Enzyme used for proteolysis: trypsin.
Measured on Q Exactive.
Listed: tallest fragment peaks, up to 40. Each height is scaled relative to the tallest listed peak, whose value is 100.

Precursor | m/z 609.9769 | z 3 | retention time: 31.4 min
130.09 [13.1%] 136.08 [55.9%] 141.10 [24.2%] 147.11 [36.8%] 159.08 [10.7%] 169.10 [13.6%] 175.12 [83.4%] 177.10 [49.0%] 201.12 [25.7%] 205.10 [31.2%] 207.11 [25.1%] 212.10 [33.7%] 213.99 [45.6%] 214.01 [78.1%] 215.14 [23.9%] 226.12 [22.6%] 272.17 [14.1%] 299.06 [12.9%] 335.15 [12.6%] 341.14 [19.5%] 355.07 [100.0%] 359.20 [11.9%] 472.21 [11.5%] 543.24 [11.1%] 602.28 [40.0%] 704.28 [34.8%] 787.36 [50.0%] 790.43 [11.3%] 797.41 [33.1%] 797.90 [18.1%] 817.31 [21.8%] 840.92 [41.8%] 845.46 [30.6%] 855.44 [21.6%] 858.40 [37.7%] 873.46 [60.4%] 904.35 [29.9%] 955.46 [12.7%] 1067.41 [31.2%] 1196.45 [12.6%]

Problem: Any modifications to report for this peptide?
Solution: Modifications to report: none.

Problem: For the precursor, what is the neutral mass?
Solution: That works out to 1826.909 Da: (m/z − 1.00728) × 3.

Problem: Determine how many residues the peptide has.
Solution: The peptide is 18 residues long.

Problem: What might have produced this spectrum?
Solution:
1. FSAVRPAGSPAGQNESPR: very strong

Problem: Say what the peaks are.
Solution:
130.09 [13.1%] [n/a] 136.08 [55.9%] [n/a] 141.10 [24.2%] [n/a] 147.11 [36.8%] [n/a] 159.08 [10.7%] [n/a] 169.10 [13.6%] [n/a] 175.12 [83.4%] [y1] 177.10 [49.0%] [n/a] 201.12 [25.7%] [n/a] 205.10 [31.2%] [n/a] 207.11 [25.1%] [a2] 212.10 [33.7%] [n/a] 213.99 [45.6%] [n/a] 214.01 [78.1%] [n/a] 215.14 [23.9%] [n/a] 226.12 [22.6%] [int. PAG] 272.17 [14.1%] [y2] 299.06 [12.9%] [n/a] 335.15 [12.6%] [n/a] 341.14 [19.5%] [n/a] 355.07 [100.0%] [n/a] 359.20 [11.9%] [y3] 472.21 [11.5%] [n/a] 543.24 [11.1%] [n/a] 602.28 [40.0%] [y5] 704.28 [34.8%] [n/a] 787.36 [50.0%] [y7] 790.43 [11.3%] [n/a] 797.41 [33.1%] [y16(2+)] 797.90 [18.1%] [n/a] 817.31 [21.8%] [n/a] 840.92 [41.8%] [y17(2+)] 845.46 [30.6%] [a9] 855.44 [21.6%] [b9-18] 858.40 [37.7%] [y8] 873.46 [60.4%] [b9] 904.35 [29.9%] [n/a] 955.46 [12.7%] [y9] 1067.41 [31.2%] [n/a] 1196.45 [12.6%] [n/a]

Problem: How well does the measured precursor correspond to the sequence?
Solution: The error is +3.6 ppm, given a calculated m/z of 609.9747.